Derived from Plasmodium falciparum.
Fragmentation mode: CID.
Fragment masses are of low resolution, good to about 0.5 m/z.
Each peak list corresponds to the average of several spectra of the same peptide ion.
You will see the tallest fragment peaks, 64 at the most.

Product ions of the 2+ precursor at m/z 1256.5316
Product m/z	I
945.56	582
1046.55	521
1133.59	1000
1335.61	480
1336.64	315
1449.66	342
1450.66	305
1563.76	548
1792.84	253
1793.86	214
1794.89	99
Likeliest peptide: NIS(ph)PNNTQNNTTSTNC(cam)SYFVR 0.90
Peaks accounted for: 945.56 y(7), 1046.55 y(8) +T, 1133.59 y(9) +S, 1335.61 y(11) +TT, 1449.66 y(12) +N, 1563.76 y(13) +N, 1792.84 y(15) +TQ, 1336.64 y(11) 13C, 1450.66 y(12) 13C, 1793.86 y(15) 13C